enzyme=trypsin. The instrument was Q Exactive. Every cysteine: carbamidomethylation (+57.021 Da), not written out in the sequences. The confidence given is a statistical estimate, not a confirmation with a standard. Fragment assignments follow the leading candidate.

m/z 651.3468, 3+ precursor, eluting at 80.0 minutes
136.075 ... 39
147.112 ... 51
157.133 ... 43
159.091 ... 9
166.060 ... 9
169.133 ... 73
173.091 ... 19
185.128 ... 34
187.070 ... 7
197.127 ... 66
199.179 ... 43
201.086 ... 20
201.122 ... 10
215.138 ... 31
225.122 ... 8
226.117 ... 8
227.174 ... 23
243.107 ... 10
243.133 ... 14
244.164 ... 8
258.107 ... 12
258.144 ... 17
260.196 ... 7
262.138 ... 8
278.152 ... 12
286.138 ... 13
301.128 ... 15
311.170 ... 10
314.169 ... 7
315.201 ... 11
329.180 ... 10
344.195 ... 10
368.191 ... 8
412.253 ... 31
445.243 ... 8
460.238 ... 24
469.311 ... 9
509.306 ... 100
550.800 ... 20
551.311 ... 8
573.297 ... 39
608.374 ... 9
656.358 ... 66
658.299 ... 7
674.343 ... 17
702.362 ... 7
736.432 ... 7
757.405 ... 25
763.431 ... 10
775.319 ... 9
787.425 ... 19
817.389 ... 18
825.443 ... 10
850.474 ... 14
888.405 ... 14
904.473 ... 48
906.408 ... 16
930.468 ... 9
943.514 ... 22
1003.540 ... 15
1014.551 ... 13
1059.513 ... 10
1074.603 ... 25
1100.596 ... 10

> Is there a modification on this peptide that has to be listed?
No.

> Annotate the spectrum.
147.112: y1 +K, 315.201: y3 +PA, 412.253: y4 +P, 509.306: y5 +P, 608.374: y6 +V, 736.432: y8 +GA, 850.474: y9 +N, 658.299: b6, 906.408: b8 +FT, 201.122: y2-NH3, 888.405: b8-H2O, 243.107: internal NGA, 311.170: internal PVN, 368.191: internal PVNG, 445.243: internal FTPV

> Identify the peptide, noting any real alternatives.
DDGKLEFTPVNGAVPPPAK
Chance of being right: 90%
Probably co-isolated: EIEIDIEPTDK/2 at m/z 651.32, with 243.133: b2, 262.138: y2, 460.238: y4, 702.362: y6, 817.389: y7, 930.468: y8, 1059.513: y9